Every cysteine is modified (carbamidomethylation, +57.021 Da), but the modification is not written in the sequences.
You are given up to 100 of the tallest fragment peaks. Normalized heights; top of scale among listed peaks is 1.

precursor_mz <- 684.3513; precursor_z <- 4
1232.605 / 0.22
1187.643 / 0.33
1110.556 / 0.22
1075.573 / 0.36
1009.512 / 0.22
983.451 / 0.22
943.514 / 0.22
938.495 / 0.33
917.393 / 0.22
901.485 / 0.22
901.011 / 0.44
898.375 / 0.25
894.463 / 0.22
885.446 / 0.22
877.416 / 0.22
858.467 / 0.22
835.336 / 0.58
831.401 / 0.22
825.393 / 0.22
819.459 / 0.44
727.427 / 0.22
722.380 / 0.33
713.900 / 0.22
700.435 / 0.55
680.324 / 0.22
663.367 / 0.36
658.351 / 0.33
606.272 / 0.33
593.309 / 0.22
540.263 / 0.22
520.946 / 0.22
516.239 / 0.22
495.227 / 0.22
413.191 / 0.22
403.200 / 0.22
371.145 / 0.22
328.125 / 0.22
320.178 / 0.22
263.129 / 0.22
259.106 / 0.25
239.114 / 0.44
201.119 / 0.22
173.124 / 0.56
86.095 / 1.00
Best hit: SLEEFNDVYLVTHLMGADLNNIVK - 0.90
Molecular formula: C122H192N30O39S; Error: +2.8 ppm; Backbone bonds with an ion: 6 of 23; Source protein: Mitogen-activated protein kinase 14 (MAPK14, Q16539); Precursor neutral mass: 2733.376 Da; Residues the ladder does not order: S1-F5, N6-D7, V8-Y9, L10-H13, L14-M15, G16-D18, L19-K24
Peak labels: 86.095 is imm. L/I, 606.272 is b5, 700.435 is y6, 819.459 is y15++, 835.336 is b7, 917.393 is b8-NH3, 943.514 is y9, 1187.643 is y11

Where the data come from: The sample material stems from Homo sapiens. Experimental condition: material: induced pluripotent stem cells; strain: 32R1-P32. For digestion, trypsin was used. The mass spectrometer was TripleTOF 5600.